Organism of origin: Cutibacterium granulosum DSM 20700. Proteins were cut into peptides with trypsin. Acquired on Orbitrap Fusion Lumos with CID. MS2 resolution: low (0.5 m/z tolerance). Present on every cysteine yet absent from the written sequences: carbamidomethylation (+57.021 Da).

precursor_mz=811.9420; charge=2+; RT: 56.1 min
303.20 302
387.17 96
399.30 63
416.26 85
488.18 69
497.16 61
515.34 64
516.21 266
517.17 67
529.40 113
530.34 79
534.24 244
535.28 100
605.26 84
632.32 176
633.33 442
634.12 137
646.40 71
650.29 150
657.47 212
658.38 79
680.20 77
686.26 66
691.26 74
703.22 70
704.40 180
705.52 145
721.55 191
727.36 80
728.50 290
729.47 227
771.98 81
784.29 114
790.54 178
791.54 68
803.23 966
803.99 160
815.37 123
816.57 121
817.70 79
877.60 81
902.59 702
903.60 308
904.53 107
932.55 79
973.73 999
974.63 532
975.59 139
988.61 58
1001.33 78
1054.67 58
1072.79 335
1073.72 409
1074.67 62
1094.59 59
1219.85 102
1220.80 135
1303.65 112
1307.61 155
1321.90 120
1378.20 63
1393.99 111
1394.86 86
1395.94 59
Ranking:
  QTSSFVASSAQILGVK (prob. 99%)
Modifications: none | Calculated monoisotopic mass: 1621.8675 Da | Intensity explained: 66% | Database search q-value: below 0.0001 | Neutral mass: 1621.869 Da
Ion assignments: 303.20 y3, 416.26 y4, 529.40 y5, 657.47 y6, 728.50 y7, 815.37 y8, 902.59 y9, 973.73 y10, 1072.79 y11, 1219.85 y12, 1393.99 y14, 650.29 b6, 721.55 b7, 1094.59 b11, 1054.67 y11-H2O, 387.17 b4-NH3, 534.24 b5-NH3, 632.32 b6-H2O, 633.33 b6-NH3, 703.22 b7-H2O, 704.40 b7-NH3, 790.54 b8-H2O, 1303.65 b13-NH3, 803.23 p-H2O(2+), 535.28 b5-NH3+i, 658.38 y6+i, 903.60 y9+i, 974.63 y10+i, 1394.86 y14+i